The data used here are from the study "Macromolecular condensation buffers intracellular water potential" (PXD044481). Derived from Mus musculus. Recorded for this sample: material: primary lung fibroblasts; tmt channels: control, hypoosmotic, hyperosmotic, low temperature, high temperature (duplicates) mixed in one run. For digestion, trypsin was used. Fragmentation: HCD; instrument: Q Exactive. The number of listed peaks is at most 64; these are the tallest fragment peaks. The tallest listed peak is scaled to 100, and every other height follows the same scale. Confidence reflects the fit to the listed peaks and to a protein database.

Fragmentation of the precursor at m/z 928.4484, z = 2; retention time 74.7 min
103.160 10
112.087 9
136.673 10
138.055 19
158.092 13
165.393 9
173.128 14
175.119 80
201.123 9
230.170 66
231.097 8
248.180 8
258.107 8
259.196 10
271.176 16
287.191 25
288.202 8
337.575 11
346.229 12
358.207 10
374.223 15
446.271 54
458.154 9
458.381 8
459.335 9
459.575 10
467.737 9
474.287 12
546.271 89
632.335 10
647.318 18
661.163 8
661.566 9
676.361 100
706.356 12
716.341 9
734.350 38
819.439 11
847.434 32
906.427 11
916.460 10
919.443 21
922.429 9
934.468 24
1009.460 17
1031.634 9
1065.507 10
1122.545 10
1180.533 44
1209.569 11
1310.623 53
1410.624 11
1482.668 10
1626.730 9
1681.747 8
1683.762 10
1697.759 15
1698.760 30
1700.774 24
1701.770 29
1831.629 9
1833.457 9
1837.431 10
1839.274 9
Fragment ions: {"175.119": "y1", "288.202": "y2", "446.271": "y4", "676.361": "y6", "922.429": "y8", "1009.460": "y9", "1122.545": "y10", "1209.569": "y11", "1310.623": "y12", "1482.668": "y14", "287.191": "b1", "374.223": "b2", "546.271": "b4", "647.318": "b5", "734.350": "b6", "847.434": "b7", "934.468": "b8", "1065.507": "b9", "1180.533": "b10", "1410.624": "b12", "158.092": "y1-NH3", "271.176": "y2-NH3", "358.207": "y3-NH3", "716.341": "b6-H2O", "916.460": "b8-H2O", "259.196": "a1", "346.229": "a2", "706.356": "a6", "819.439": "a7", "919.443": "prec-H2O++", "173.128": "internal-SI-CO", "201.123": "internal-SI", "231.097": "internal-TE", "112.087": "imm. R-NH3", "230.170": "whole tag"}
First choice: [+229.1629]-GSGDTSISMDTEASIR
Confidence in the match: 99%
Not ruled out: n/a
Mods: a TMT 6/10/11-plex tag on the N-terminus
Molecular formula: C71[13C]4H127N20[15N]O31S
Calculated monoisotopic mass: 1854.8832 Da
Bond coverage: 12 of 15